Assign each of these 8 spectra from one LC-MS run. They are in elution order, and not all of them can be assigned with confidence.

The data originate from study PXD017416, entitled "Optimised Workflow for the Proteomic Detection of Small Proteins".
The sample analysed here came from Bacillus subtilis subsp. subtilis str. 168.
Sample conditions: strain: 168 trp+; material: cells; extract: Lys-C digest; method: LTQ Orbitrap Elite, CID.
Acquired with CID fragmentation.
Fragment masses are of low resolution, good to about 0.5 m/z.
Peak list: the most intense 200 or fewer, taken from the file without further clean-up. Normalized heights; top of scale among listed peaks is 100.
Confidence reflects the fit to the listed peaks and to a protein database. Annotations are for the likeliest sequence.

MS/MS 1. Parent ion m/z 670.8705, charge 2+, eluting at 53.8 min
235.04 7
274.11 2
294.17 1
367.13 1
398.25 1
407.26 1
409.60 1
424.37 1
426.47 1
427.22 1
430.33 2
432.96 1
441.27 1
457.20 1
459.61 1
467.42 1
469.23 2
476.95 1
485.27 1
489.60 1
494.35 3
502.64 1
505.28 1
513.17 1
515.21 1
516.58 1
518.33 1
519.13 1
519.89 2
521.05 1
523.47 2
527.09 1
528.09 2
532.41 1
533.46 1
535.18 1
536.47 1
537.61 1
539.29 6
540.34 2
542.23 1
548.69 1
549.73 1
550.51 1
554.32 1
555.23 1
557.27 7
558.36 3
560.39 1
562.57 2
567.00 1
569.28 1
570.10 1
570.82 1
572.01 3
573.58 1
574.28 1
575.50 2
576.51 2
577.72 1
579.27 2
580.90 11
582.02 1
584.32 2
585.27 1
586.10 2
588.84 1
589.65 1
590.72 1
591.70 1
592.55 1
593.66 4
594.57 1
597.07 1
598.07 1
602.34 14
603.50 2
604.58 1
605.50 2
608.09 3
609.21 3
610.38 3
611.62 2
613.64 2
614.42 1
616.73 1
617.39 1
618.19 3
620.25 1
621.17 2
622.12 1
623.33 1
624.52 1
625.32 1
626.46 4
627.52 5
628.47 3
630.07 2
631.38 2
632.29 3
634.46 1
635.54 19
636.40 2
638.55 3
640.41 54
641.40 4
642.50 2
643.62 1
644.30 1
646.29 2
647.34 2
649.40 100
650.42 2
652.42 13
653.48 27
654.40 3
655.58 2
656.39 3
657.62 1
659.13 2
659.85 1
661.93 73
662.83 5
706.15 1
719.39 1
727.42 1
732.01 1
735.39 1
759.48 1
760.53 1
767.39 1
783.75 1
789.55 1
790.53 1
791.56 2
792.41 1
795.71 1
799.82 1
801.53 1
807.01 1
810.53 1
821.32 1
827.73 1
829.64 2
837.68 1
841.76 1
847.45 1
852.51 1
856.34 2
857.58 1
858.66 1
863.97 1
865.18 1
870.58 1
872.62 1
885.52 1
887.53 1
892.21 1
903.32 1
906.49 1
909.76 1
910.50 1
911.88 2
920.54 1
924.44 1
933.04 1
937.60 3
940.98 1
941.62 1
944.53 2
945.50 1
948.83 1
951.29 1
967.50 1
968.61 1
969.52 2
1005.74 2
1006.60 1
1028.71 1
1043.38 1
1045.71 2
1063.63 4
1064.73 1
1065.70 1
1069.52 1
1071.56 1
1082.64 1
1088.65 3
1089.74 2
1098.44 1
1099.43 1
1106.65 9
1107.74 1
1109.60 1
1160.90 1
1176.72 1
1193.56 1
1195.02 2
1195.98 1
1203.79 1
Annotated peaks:
* 1106.65 = y9
* 602.34 = y10^2 +P
* 235.04 = b2 +HP
* 632.29 = y5-H2O
* 1088.65 = y9-H2O
* 661.93 = precursor-H2O^2
* 1089.74 = y9-H2O isotope
* 1107.74 = y9 isotope
Peptide call: HPTVKQIFAEK[Carbamyl] [35%] / HPTVK[Carbamyl]QIFAEK [5%]
Too few site-determining ions to place the modification firmly.

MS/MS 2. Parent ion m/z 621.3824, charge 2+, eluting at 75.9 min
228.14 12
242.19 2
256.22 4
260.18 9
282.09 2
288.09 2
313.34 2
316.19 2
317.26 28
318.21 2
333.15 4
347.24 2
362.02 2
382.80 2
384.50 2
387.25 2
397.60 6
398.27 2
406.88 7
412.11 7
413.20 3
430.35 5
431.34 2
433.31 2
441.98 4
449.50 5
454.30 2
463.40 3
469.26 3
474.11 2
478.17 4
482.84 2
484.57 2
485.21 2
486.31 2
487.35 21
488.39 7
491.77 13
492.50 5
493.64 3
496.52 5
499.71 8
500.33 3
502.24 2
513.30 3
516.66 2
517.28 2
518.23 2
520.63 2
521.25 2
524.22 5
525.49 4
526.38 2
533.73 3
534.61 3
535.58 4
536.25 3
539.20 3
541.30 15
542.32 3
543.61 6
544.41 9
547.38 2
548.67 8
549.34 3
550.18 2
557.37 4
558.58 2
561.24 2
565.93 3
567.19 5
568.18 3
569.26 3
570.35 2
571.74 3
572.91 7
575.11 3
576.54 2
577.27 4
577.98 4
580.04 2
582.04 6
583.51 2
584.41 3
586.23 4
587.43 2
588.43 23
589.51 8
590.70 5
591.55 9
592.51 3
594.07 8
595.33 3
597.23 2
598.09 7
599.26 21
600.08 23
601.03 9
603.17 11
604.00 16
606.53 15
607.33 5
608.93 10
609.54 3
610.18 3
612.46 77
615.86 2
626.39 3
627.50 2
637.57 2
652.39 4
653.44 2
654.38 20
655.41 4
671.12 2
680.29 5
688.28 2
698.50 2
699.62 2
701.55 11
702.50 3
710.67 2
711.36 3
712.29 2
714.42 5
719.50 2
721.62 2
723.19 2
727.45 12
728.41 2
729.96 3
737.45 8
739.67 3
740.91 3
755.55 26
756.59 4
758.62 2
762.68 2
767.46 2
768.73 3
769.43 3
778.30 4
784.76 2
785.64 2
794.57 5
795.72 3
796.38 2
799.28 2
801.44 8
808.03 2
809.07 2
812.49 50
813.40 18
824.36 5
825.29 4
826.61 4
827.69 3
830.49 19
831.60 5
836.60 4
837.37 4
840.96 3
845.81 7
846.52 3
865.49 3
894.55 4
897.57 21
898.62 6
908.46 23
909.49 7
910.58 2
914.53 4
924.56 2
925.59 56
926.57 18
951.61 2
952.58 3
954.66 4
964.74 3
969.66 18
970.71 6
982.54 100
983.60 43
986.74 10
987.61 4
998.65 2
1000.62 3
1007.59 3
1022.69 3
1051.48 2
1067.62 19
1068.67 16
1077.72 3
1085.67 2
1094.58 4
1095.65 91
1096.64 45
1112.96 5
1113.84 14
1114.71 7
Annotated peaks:
* 260.18 = y2 +LK
* 317.26 = y3 +G
* 430.35 = y4 +L
* 487.35 = y5 +G
* 588.43 = y6 +T
* 701.55 = y7 +I
* 830.49 = y8 +E
* 986.74 = y9 +R
* 256.22 = b2 +[Carbamidomethyl]-VV
* 541.30 = b4 +RE
* 654.38 = b5 +I
* 755.55 = b6 +T
* 812.49 = b7 +G
* 925.59 = b8 +L
* 982.54 = b9 +G
* 491.77 = b9^2
* 1095.65 = b10 +L
* 737.45 = b6-H2O
* 908.46 = b8-NH3
* 1077.72 = b10-H2O
* 228.14 = a2
* 513.30 = a4
* 727.45 = a6
* 897.57 = a8
* 612.46 = precursor-H2O^2
* 488.39 = y5 isotope
* 542.32 = b4 isotope
* 589.51 = y6 isotope
* 655.41 = b5 isotope
* 702.50 = y7 isotope
* 756.59 = b6 isotope
* 813.40 = b7 isotope
* 831.60 = y8 isotope
* 909.49 = b8-NH3 isotope
* 926.57 = b8 isotope
* 983.60 = b9 isotope
* 987.61 = y9 isotope
* 1096.64 = b10 isotope
Peptide call: [Carbamidomethyl]-VVREITGLGLK [85%]

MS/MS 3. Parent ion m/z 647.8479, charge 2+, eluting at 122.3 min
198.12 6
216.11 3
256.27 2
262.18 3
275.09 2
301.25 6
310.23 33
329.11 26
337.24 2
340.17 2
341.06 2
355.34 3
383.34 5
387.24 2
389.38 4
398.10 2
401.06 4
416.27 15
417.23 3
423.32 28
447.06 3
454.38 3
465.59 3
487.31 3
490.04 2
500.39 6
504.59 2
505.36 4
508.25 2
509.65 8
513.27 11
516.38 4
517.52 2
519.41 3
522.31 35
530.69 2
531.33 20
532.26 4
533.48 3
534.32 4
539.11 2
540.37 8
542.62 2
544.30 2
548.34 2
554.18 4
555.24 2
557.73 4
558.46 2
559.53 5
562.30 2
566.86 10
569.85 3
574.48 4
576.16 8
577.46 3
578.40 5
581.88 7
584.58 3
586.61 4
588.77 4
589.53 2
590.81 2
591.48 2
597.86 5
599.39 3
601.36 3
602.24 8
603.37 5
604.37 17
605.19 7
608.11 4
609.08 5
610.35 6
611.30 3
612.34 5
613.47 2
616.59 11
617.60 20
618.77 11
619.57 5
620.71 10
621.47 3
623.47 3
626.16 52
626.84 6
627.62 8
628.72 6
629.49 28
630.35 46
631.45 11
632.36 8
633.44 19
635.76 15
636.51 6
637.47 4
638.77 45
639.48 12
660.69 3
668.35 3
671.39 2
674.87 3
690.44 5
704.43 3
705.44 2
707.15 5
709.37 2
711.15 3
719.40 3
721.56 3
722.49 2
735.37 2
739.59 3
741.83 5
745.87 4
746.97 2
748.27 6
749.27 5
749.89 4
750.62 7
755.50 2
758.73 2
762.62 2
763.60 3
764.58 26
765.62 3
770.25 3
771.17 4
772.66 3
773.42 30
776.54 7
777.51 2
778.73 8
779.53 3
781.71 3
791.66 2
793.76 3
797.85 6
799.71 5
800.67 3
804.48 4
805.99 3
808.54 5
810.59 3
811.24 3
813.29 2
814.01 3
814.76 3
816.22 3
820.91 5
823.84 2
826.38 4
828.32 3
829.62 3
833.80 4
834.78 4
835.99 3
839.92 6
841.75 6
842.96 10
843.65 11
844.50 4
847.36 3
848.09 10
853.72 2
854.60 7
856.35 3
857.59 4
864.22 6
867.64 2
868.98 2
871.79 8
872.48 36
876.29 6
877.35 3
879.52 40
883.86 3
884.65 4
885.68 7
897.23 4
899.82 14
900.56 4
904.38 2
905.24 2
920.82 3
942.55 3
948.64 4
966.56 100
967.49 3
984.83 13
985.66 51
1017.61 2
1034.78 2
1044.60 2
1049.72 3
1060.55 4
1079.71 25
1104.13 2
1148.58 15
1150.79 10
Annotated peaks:
* 310.23 = y2 +YK
* 423.32 = y3 +I
* 522.31 = y4 +V
* 764.58 = y6 +IE
* 879.52 = y7 +D
* 966.56 = y8 +S
* 1079.71 = y9 +L
* 1150.79 = y10 +A
* 216.11 = b2 +[Carbamyl]-TA
* 329.11 = b3 +L
* 416.27 = b4 +S
* 531.33 = b5 +D
* 773.42 = b7 +IE
* 872.48 = b8 +V
* 985.66 = b9 +I
* 1148.58 = b10 +Y
* 633.44 = y5-H2O
* 566.86 = y10-H2O^2
* 198.12 = b2-H2O
* 513.27 = b5-H2O
* 301.25 = a3
* 638.77 = precursor-H2O^2
* 417.23 = b4 isotope
* 532.26 = b5 isotope
* 765.62 = y6 isotope
Peptide call: [Carbamyl]-TALSDIEVIYK [90%]

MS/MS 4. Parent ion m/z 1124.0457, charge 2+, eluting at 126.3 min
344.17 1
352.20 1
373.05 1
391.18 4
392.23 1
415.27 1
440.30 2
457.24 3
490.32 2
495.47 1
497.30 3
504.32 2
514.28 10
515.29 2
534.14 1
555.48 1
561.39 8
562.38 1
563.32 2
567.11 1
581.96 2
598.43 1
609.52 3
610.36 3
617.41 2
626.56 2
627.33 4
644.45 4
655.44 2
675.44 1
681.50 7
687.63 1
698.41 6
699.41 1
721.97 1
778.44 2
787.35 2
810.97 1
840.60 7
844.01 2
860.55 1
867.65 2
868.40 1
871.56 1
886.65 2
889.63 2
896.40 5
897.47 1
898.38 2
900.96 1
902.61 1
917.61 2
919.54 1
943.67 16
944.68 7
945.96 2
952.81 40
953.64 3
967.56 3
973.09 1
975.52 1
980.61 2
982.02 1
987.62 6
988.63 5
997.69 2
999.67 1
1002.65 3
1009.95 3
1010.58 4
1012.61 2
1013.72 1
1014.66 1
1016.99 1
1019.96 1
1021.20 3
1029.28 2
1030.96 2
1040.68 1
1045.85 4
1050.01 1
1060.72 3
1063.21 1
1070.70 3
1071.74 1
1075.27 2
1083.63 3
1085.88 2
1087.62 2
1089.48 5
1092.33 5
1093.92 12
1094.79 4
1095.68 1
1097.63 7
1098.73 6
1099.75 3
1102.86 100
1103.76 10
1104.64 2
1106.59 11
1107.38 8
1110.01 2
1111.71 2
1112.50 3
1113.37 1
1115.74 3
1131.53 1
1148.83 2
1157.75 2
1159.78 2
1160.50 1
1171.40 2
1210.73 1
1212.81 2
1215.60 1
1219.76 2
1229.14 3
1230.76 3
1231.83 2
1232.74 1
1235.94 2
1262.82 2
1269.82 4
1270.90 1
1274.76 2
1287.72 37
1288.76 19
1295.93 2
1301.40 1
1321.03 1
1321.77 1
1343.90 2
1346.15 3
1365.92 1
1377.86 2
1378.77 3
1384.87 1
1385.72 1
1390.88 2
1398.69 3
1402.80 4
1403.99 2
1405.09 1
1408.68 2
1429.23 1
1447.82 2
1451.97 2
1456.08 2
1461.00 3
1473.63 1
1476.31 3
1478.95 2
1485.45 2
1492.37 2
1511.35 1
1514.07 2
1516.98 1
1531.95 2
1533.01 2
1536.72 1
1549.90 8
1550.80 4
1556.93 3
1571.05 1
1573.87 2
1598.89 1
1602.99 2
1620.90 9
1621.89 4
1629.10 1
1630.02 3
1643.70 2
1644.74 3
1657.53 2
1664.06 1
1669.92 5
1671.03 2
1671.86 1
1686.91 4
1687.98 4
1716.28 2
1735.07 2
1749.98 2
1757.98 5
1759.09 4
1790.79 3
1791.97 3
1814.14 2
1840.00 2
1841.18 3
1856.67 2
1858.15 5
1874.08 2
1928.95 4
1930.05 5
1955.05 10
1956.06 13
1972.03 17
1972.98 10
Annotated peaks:
* 391.18 = y3 +DEK
* 490.32 = y4 +V
* 561.39 = y5 +A
* 943.67 = y8 +RLI
* 1115.74 = y10 +GD
* 1230.76 = y11 +D
* 1287.72 = y12 +G
* 644.45 = y12^2
* 1402.80 = y13 +D
* 1549.90 = y14 +F
* 1620.90 = y15 +A
* 867.65 = y16^2 +L
* 952.81 = y18^2 +LG
* 457.24 = b4
* 514.28 = b5 +G
* 627.33 = b6 +L
* 698.41 = b7 +A
* 1686.91 = b16
* 1757.98 = b17 +A
* 1972.03 = b19 +VD
* 1097.63 = y10-H2O
* 497.30 = b5-NH3
* 609.52 = b6-H2O
* 610.36 = b6-NH3
* 681.50 = b7-NH3
* 1669.92 = b16-NH3
* 1840.00 = b18-NH3
* 1955.05 = b19-NH3
* 392.23 = y3 isotope
* 515.29 = b5 isotope
* 562.38 = y5 isotope
* 699.41 = b7 isotope
* 944.68 = y8 isotope
* 1231.83 = y11 isotope
* 1288.76 = y12 isotope
* 1403.99 = y13 isotope
* 1550.80 = y14 isotope
* 1621.89 = y15 isotope
* 1671.03 = b16-NH3 isotope
* 1687.98 = b16 isotope
* 1759.09 = b17 isotope
* 1841.18 = b18-NH3 isotope
* 1956.06 = b19-NH3 isotope
* 1972.98 = b19 isotope
Peptide call: [Carbamyl]-NADLGLAFDGDGDRLIAVDEK [55%] / [Carbamyl]-NADIGLAFDGDGDRLIAVDEK [30%]
I/L variants: identical fragment masses.

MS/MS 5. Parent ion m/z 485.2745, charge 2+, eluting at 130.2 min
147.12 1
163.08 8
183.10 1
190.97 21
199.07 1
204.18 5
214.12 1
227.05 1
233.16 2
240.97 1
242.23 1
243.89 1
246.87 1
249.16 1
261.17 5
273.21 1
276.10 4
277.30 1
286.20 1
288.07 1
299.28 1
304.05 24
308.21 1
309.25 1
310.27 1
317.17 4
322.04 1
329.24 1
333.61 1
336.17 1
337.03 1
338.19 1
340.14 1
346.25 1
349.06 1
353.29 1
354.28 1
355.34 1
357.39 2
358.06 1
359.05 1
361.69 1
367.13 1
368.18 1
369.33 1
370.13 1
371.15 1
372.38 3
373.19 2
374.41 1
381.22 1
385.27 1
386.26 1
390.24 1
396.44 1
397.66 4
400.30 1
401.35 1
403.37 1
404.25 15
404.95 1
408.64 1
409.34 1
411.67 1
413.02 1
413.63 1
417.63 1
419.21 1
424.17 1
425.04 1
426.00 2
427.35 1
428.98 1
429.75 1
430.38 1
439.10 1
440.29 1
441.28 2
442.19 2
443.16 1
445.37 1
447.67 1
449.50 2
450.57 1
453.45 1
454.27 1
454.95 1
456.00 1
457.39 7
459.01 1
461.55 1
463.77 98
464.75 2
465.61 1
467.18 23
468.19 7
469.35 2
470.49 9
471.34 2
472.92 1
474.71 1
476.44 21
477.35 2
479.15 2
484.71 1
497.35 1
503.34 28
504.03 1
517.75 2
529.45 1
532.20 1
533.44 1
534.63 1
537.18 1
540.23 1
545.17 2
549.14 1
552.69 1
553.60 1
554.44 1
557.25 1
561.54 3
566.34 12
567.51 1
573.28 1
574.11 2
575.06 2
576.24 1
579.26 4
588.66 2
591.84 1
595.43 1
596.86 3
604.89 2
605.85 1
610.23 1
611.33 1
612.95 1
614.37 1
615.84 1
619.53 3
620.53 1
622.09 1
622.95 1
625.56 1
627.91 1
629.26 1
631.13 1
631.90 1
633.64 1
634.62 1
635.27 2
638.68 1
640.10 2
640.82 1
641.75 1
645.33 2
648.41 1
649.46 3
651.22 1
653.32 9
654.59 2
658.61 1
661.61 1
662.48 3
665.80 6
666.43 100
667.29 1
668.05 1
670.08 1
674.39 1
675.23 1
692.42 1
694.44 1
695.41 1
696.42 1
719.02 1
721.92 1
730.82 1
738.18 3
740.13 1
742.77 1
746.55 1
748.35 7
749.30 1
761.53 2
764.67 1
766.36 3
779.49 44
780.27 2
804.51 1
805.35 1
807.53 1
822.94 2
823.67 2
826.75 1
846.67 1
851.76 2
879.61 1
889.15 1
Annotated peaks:
* 204.18 = y2 +GK
* 317.17 = y3 +L
* 404.25 = y4 +S
* 503.34 = y5 +V
* 666.43 = y6 +Y
* 779.49 = y7 +I
* 190.97 = b1 +[Carbamyl]-F
* 304.05 = b2 +I
* 467.18 = b3 +Y
* 566.34 = b4 +V
* 653.32 = b5 +S
* 766.36 = b6 +L
* 761.53 = y7-H2O
* 748.35 = b6-H2O
* 163.08 = a1
* 276.10 = a2
* 476.44 = precursor-H2O^2
* 468.19 = b3 isotope
* 567.51 = b4 isotope
* 667.29 = y6 isotope
* 749.30 = b6-H2O isotope
Peptide call: [Carbamyl]-FIYVSLGK [85%]

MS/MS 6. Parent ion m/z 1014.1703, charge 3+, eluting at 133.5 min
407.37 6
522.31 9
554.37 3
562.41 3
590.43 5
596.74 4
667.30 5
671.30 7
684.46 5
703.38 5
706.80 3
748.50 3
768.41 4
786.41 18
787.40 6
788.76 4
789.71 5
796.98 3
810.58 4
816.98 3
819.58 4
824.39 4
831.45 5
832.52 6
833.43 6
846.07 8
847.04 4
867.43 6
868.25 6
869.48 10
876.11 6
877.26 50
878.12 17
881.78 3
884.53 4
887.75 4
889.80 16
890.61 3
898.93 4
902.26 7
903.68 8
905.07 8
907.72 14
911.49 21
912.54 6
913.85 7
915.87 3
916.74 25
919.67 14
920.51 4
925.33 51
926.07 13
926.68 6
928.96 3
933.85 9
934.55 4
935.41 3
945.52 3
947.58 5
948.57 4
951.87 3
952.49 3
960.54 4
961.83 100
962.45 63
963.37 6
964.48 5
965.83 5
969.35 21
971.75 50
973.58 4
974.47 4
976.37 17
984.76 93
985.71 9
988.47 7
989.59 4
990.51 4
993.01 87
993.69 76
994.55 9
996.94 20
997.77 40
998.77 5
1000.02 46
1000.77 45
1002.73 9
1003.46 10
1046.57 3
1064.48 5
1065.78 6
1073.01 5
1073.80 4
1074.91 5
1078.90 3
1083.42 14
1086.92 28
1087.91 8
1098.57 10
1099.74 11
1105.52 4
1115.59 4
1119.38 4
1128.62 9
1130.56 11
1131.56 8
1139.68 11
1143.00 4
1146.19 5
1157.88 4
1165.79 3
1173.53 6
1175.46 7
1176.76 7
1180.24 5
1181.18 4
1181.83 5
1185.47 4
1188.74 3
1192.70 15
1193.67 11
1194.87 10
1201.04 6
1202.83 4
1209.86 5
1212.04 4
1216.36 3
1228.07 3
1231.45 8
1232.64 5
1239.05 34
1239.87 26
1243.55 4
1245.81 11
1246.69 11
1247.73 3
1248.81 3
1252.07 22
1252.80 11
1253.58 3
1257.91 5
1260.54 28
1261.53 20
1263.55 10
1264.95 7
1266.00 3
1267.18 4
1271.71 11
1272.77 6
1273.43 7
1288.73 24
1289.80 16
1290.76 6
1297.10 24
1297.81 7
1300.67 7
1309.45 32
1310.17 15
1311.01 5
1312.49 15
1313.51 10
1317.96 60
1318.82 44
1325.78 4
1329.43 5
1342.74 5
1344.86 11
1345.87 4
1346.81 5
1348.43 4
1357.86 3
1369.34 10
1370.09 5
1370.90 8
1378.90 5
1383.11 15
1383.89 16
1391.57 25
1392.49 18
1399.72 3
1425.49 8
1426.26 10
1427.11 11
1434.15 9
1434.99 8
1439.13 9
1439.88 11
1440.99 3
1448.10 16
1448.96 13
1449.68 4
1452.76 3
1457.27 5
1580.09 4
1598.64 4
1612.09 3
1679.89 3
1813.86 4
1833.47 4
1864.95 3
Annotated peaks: no assignments
Peptide call: no peptide assigned

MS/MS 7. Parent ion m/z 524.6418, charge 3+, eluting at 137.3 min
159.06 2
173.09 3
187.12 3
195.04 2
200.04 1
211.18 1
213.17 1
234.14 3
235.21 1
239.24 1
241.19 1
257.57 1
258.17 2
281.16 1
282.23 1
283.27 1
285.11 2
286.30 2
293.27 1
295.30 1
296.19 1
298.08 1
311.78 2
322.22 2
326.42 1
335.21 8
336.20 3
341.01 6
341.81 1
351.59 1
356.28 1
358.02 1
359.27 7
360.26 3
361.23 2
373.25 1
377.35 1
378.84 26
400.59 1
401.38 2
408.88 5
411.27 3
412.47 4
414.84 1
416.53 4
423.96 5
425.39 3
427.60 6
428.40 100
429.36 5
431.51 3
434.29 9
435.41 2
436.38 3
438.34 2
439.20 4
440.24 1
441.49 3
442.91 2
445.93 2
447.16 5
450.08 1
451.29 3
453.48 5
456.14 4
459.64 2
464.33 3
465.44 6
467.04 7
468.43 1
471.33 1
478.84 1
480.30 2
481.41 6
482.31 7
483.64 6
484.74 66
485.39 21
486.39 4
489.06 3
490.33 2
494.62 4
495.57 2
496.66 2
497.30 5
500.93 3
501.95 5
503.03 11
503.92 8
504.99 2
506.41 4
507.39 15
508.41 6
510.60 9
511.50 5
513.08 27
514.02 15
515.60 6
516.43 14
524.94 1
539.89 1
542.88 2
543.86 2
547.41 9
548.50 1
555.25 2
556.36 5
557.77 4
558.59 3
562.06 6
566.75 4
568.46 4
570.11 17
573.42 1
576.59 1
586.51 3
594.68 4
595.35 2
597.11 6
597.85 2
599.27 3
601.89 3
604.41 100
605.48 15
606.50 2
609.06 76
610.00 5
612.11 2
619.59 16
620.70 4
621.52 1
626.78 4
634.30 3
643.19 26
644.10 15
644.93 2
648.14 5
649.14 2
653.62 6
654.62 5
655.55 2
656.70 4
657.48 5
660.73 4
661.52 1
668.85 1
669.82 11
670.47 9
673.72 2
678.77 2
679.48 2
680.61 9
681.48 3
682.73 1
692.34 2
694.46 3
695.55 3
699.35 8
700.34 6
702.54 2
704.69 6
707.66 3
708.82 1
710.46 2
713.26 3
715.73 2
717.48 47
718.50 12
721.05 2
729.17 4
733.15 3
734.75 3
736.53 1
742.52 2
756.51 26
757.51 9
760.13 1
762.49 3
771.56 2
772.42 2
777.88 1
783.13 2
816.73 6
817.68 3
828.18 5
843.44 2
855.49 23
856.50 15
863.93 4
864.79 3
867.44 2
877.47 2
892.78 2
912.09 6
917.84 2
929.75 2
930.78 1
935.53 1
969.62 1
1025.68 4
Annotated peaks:
* 234.14 = y2 +SK
* 335.21 = y3 +T
* 434.29 = y4 +V
* 547.41 = y5 +L
* 604.41 = y6 +G
* 717.48 = y7 +L
* 756.51 = b6
* 378.84 = b6^2
* 855.49 = b7 +V
* 428.40 = b7^2
* 484.74 = b8^2 +L
* 1025.68 = b9 +G
* 570.11 = b10^2 +L
* 619.59 = b11^2 +V
* 669.82 = b12^2 +T
* 435.41 = y4 isotope
* 548.50 = y5 isotope
* 605.48 = y6 isotope
* 718.50 = y7 isotope
* 757.51 = b6 isotope
* 856.50 = b7 isotope
Peptide call: [Carbamyl]-RSDLQLVLGLVTSK [85%]

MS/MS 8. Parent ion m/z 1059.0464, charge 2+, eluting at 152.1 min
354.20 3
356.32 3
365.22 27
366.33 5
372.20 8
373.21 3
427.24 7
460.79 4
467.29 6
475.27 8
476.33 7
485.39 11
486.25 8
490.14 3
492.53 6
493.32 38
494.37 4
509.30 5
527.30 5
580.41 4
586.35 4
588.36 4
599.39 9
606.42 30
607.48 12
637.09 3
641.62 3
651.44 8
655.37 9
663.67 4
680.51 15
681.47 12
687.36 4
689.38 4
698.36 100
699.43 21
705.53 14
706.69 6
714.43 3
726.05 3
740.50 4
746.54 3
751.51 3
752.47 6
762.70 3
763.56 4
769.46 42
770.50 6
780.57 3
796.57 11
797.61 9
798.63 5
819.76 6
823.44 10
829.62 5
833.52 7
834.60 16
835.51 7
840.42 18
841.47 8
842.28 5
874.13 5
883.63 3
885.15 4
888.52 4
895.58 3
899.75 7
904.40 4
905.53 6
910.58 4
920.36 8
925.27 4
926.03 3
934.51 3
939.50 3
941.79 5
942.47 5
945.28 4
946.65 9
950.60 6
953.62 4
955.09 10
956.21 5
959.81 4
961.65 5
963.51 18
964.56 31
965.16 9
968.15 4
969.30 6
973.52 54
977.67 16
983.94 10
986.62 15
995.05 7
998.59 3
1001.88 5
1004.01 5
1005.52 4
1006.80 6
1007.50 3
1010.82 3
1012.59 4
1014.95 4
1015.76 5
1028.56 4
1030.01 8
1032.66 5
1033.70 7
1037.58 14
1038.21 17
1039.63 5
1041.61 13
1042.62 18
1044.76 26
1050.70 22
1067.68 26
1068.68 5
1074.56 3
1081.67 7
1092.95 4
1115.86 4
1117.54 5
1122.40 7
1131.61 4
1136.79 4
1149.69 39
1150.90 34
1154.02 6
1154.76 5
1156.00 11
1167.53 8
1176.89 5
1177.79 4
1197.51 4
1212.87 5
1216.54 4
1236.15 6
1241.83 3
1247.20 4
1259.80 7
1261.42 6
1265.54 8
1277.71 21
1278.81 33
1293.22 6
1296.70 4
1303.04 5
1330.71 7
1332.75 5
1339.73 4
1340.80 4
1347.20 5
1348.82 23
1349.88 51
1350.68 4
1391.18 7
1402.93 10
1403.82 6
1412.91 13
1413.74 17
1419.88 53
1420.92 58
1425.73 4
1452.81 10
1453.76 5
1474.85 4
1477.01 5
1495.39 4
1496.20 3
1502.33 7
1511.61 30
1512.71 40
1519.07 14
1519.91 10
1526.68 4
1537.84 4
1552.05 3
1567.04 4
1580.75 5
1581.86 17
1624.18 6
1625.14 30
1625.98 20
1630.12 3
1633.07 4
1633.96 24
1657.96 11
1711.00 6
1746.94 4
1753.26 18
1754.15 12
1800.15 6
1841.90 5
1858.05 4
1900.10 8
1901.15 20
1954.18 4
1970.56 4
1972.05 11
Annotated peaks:
* 365.22 = y3 +FAK
* 493.32 = y4 +Q
* 606.42 = y5 +L
* 705.53 = y6 +V
* 834.60 = y7 +E
* 963.51 = y8 +E
* 1149.69 = y10 +VS
* 1277.71 = y11 +Q
* 1348.82 = y12 +A
* 1419.88 = y13 +A
* 1519.07 = y14 +V
* 1633.07 = y15 +N
* 973.52 = y18^2 +AQL
* 372.20 = b3 +[Carbamyl]-EAQ
* 485.39 = b4 +L
* 599.39 = b5 +N
* 698.36 = b6 +V
* 769.46 = b7 +A
* 840.42 = b8 +A
* 1067.68 = b10 +QV
* 1154.76 = b11 +S
* 1412.91 = b13 +EE
* 1511.61 = b14 +V
* 1625.14 = b15 +L
* 1900.10 = b17 +QF
* 946.65 = y8-NH3
* 1032.66 = y9-H2O
* 1259.80 = y11-H2O
* 354.20 = b3-H2O
* 467.29 = b4-H2O
* 680.51 = b6-H2O
* 752.47 = b7-NH3
* 823.44 = b8-NH3
* 950.60 = b9-H2O
* 1265.54 = b12-H2O
* 366.33 = y3 isotope
* 494.37 = y4 isotope
* 607.48 = y5 isotope
* 699.43 = b6 isotope
* 706.69 = y6 isotope
* 770.50 = b7 isotope
* 835.51 = y7 isotope
* 841.47 = b8 isotope
* 1068.68 = b10 isotope
* 1420.92 = y13 isotope
* 1519.91 = y14 isotope
* 1625.98 = b15 isotope
Peptide call: [Carbamyl]-EAQLNVAAQVSEEVLQFAK [90%]